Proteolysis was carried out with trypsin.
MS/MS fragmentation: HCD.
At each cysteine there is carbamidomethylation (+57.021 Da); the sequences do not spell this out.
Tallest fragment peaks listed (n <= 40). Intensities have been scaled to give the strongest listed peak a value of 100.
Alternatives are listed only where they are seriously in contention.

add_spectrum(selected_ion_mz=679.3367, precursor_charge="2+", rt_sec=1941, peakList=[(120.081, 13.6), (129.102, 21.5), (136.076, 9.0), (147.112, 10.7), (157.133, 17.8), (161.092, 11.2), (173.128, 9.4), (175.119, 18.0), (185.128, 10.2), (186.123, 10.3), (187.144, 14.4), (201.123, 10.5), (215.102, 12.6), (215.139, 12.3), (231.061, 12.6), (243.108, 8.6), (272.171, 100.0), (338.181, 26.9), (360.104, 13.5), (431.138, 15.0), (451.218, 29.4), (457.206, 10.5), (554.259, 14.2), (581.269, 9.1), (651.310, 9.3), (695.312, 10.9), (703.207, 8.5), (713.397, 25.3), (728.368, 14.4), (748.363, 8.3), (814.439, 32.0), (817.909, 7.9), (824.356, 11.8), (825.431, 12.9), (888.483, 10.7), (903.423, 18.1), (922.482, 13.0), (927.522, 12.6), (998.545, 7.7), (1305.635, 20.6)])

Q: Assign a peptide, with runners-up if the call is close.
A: DDEAITPEIQAR (prob. 0.99)

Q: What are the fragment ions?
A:
175.119	y1
231.061	b2
360.104	b3
431.138	b4
713.397	y6
814.439	y7
927.522	y8

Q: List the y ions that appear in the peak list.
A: y1, y6, y7 and y8.

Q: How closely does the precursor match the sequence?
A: The error is +4.9 ppm relative to the theoretical m/z of 679.3333.

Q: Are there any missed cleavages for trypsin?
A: The peptide contains none.